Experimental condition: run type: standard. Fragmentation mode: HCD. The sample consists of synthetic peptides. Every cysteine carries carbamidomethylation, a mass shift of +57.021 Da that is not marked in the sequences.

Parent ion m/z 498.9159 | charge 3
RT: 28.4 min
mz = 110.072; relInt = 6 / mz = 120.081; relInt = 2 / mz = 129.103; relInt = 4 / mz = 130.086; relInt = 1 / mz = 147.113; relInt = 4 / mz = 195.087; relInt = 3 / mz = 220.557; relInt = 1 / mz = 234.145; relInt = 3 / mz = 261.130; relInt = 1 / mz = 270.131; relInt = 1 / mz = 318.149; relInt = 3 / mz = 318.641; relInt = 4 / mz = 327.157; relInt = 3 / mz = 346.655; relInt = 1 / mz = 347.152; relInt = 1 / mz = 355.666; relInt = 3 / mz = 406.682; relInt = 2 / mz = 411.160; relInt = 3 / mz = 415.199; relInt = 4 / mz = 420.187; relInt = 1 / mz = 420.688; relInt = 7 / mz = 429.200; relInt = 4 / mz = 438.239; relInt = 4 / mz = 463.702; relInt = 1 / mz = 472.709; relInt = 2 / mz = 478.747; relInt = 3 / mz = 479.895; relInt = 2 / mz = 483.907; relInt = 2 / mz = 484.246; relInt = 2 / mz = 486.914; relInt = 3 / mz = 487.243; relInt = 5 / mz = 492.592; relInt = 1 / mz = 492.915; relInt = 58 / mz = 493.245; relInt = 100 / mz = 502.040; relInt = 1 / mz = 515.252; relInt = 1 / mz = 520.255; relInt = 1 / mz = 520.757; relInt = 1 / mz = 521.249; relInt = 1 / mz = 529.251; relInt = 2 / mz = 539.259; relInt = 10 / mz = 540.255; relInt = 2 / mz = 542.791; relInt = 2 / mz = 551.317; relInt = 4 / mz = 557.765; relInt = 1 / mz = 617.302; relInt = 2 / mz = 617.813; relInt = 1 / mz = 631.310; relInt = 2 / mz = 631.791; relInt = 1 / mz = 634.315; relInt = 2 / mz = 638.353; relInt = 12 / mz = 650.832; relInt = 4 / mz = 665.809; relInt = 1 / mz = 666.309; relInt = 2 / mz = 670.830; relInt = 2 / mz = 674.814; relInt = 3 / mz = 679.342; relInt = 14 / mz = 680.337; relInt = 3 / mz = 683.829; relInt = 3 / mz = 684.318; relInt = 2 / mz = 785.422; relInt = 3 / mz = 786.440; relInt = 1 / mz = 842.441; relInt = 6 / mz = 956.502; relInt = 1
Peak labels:
* 147.113 = y_1
* 234.145 = y_2
* 438.239 = y_4
* 551.317 = y_5
* 638.353 = y_6
* 785.422 = y_7
* 842.441 = y_8
* 956.502 = y_9
* 478.747 = y_9++
* 542.791 = y_10++
* 650.832 = y_12++
* 679.342 = y_13++
* 195.087 = b_2
* 411.160 = b_4
* 539.259 = b_5
* 270.131 = b_5++
* 327.157 = b_6++
* 355.666 = b_7++
* 429.200 = b_8++
* 472.709 = b_9++
* 529.251 = b_10++
* 557.765 = b_11++
* 631.310 = b_12++
* 674.814 = b_13++
* 129.103 = y_1-H2O
* 130.086 = y_1-NH3
* 670.830 = y_13-NH3++
* 521.249 = b_5-H2O
* 261.130 = b_5-H2O++
* 318.149 = b_6-H2O++
* 318.641 = b_6-NH3++
* 346.655 = b_7-H2O++
* 347.152 = b_7-NH3++
* 420.187 = b_8-H2O++
* 420.688 = b_8-NH3++
* 463.702 = b_9-H2O++
* 520.255 = b_10-H2O++
* 665.809 = b_13-H2O++
* 666.309 = b_13-NH3++
* 492.915 = precursor-H2O+++
* 493.245 = precursor-NH3+++
* 110.072 = imm. H
* 120.081 = imm. F
* 520.757 = b_10-H2O++ isotope
Putative IDs: {"HGTDKNGFSLGFSK": "99%"}
Chemical formula: C66H99N19O21; Calculated mass: 1493.7263 Da; Order not shown by the fragments: T3-D4